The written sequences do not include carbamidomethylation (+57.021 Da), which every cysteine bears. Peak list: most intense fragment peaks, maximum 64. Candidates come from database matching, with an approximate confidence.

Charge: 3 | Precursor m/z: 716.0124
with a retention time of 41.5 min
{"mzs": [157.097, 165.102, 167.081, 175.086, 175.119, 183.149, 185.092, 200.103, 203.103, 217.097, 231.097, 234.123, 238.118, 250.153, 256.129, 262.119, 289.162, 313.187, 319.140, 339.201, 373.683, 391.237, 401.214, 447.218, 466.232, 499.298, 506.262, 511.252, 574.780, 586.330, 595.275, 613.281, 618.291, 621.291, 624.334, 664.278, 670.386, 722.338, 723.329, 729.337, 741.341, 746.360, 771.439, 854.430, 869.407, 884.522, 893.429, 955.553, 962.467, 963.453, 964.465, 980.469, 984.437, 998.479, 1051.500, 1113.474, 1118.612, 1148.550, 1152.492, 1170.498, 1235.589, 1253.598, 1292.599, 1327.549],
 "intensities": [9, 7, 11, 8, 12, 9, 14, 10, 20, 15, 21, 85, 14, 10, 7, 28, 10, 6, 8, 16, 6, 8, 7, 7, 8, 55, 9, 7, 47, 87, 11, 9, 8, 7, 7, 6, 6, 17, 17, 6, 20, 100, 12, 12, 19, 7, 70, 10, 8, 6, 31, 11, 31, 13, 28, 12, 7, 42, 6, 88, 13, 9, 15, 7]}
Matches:
1. TEN(deam)GPLQLGSPSAFCSPINR 95%
Elemental formula: C91H144N26O32S; Calculated mass: 2145.0161 Da; Matched intensity: 62%; Species: Nezara viridula; Neutral mass: 2145.015 Da; Residues whose order the peaks leave open: T1-E2, N3-L6, P17-I18
What each peak is: {"y6": 746.360, "y5": 586.330, "y7": 893.429, "y4": 499.298, "y10(2+)": 574.780, "y10": 1148.550, "y8": 964.465, "y9": 1051.500, "b2": 231.097, "b7": 741.341, "a2": 203.103, "b7-H2O": 723.329, "PLQ internal": 339.201, "y12": 1292.599, "SP internal": 185.092, "PSA-H2O internal": 238.118, "b10": 998.479, "y11": 1235.589, "y1": 175.119, "b8": 854.430, "SP-H2O internal": 167.081, "b10-H2O": 980.469, "b6-H2O": 595.275, "y4(2+)": 250.153, "y2": 289.162, "b6": 613.281, "b13": 1253.598, "SP-CO internal": 157.097, "y11(2+)": 618.291, "y7(2+)": 447.218, "PSA internal": 256.129, "y6-NH3": 729.337, "y6(2+)": 373.683}

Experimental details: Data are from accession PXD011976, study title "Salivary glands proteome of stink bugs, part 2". Sample from Nezara viridula. The sample: material: salivary glands; sex and stage: mature female; extract: soluble protein extract, trypsin digest. Digested with trypsin. The instrument was Q Exactive Plus.